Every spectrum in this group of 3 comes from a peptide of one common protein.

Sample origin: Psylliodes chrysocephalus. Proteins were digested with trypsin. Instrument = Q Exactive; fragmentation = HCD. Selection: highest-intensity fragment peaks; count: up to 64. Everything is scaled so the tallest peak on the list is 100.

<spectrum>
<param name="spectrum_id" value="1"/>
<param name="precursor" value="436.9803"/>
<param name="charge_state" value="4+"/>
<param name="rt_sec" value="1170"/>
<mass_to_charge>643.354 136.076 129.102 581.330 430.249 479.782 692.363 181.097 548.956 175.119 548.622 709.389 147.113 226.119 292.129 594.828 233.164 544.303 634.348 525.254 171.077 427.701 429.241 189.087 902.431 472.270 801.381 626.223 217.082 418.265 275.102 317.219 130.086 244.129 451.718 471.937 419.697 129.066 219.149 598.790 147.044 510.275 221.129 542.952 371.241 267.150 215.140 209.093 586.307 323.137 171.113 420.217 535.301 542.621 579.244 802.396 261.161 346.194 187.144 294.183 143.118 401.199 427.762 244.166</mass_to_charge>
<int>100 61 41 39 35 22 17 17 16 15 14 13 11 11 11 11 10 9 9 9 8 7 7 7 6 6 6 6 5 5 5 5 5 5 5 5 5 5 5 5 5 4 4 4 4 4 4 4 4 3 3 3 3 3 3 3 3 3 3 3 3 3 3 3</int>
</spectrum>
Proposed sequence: TDDKPTEVGFQRPVR [99%]
Peak assignments: 643.354 y11^2+, 430.249 y7^2+, 479.782 y8^2+, 548.956 y14^3+ M+1, 175.119 y1, 548.622 y14^3+, 594.828 y10^2+, 544.303 y9^2+, 634.348 y11-H2O^2+, 429.241 y11^3+, 189.087 a2, 472.270 y12^3+ M+1, 217.082 b2, 471.937 y12^3+, 510.275 y13^3+, 371.241 y3, 535.301 y9-H2O^2+

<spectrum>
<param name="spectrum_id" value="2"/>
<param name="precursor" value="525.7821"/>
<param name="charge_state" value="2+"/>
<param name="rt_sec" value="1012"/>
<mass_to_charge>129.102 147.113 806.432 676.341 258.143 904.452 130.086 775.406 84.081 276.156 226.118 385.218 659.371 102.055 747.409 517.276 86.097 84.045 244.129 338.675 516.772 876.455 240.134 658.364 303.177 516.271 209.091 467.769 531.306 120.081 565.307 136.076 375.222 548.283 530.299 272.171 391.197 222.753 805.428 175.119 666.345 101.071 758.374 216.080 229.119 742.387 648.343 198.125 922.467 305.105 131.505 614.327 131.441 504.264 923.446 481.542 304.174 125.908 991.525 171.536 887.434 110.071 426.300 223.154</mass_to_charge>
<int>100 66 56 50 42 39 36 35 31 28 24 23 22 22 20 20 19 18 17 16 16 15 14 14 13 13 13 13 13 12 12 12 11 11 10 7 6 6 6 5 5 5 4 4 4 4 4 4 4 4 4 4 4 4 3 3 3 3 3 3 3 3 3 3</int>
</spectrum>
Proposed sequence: RLDYQVEK [99%]
Peak assignments: 129.102 y1-H2O, 147.113 y1, 676.341 b5, 258.143 y2-H2O, 904.452 b7, 130.086 y1-NH3, 775.406 b6, 84.081 imm K-NH3, 276.156 y2, 385.218 b3, 102.055 imm E, 747.409 a6, 517.276 p-H2O^2+ M+1, 86.097 imm L/I, 84.045 imm E-H2O, 338.675 b5^2+, 516.772 p-H2O^2+, 876.455 y7-H2O, 136.076 imm Y, 375.222 y3, 548.283 b4, 666.345 y5, 101.071 imm Q, 229.119 internal LD, 648.343 a5, 887.434 b7-NH3
Probable co-eluting peptide: DKFQNIGAR, charge 2, m/z 524.78; its peaks: 175.119 y1, 244.129 b2, 303.177 y3, 391.197 b3, 658.364 y6, 805.428 y7

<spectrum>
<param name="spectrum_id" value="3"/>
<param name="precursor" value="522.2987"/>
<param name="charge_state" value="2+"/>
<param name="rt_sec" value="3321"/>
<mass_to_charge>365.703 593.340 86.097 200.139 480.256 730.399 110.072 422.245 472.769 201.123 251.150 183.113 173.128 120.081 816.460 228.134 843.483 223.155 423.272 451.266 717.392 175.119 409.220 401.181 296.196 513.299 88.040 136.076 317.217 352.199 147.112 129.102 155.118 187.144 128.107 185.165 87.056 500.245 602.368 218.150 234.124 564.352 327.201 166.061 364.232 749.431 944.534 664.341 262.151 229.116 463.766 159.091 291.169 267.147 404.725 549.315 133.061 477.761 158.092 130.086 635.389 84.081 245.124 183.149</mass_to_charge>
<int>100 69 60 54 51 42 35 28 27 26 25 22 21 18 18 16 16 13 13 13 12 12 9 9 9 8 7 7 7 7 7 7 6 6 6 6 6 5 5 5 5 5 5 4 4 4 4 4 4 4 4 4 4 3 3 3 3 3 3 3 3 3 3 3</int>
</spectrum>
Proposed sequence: NLVDWVVAK [99%]
Peak assignments: 86.097 imm L/I, 200.139 a2, 201.123 y2-NH3, 816.460 y7, 228.134 b2, 717.392 y6, 401.181 internal VDW, 88.040 imm D, 317.217 y3, 147.112 y1, 129.102 y1-H2O, 87.056 a1, 602.368 y5, 218.150 y2, 327.201 b3, 159.091 imm W, 130.086 y1-NH3, 84.081 imm K-NH3

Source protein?
ATP synthase subunit b (PSYICH_LOCUS5346, A0A9P0CQM4).

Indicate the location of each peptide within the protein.
TDDKPTEVGFQRPVR (36-50), RLDYQVEK (198-205), NLVDWVVAK (216-224).

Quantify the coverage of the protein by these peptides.
A total of 32 of 251 residues (13%).